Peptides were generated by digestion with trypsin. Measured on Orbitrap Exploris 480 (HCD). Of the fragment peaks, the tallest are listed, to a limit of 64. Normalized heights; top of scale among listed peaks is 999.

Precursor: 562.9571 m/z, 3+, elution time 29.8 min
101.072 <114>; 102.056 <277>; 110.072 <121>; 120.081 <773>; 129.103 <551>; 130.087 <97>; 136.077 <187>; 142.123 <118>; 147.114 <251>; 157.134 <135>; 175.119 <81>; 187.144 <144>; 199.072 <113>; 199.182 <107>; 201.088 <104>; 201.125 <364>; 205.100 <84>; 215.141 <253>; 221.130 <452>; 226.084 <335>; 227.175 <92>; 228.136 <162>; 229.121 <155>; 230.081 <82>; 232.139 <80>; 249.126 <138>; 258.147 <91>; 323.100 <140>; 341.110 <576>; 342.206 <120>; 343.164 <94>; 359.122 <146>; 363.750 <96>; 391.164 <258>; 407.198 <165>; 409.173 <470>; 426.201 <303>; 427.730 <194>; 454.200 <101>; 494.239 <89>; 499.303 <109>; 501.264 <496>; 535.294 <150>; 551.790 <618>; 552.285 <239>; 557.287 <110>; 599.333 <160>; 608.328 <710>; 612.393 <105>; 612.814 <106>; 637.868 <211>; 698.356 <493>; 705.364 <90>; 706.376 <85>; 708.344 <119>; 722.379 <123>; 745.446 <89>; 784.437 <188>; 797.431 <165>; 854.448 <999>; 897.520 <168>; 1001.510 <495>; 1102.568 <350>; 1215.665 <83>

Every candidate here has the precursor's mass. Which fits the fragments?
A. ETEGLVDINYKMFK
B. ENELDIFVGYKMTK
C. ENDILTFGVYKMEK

The peptide is ENDILTFGVYKMEK (C).

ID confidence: secure, 99%
Fragment matches:
147.114	y1
407.198	y3
535.294	y4
698.356	y5
797.431	y6
854.448	y7
427.730	y7^2
1001.510	y8
501.264	y8^2
1102.568	y9
551.790	y9^2
1215.665	y10
608.328	y10^2
722.379	y12^2
359.122	b3
129.103	y1-H2O
130.087	y1-NH3
258.147	y2-H2O
599.333	y10-H2O^2
226.084	b2-H2O
341.110	b3-H2O
454.200	b4-H2O
102.056	a1
557.287	p-NH3^3
187.144	internal LT-CO
199.182	internal IL-CO
201.125	internal DI-CO
205.100	internal FG
215.141	internal LT
221.130	internal TF-CO
227.175	internal IL
229.121	internal DI
230.081	internal ND
249.126	internal TF
342.206	internal DIL
343.164	internal NDI
120.081	Imm-F
136.077	Imm-Y